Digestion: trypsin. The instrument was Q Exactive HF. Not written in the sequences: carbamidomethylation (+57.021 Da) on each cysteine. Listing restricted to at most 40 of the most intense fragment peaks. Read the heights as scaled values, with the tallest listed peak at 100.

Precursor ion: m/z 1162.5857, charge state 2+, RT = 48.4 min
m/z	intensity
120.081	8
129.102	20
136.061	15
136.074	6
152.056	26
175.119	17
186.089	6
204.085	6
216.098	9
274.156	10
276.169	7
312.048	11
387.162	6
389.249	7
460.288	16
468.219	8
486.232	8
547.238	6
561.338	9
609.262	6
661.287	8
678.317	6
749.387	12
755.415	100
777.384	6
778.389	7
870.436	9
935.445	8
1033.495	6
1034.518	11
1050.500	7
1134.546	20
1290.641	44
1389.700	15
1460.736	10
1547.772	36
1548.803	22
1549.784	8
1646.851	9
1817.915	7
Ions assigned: 755.42 y7, 1290.64 y12, 1547.77 y15, 1134.55 y10, 175.12 y1, 460.29 y4, 1389.70 y13, 749.39 a7, 1034.52 b10, 1460.74 y14, 274.16 b2-H2O, 216.10 SQ internal, 870.44 y8, 1646.85 y16, 561.34 y5, 661.29 b6-NH3, 935.45 b9, 389.25 y3, 1817.92 y18, 276.17 y2, 678.32 b6, 777.38 b7, 136.07 immonium Y, 547.24 b5-NH3, 1033.50 y9, 387.16 SQGN internal
Sequence: KYSQGNVSAVGVTYDGHTALTR
ID confidence: 0.99
Monoisotopic mass: 2323.1557 Da; Precursor error: +0.5 ppm; Precursor neutral mass: 2323.157 Da; Residues whose order the peaks leave open: K1-Q4, G5-N6, G11-V12, G16-H17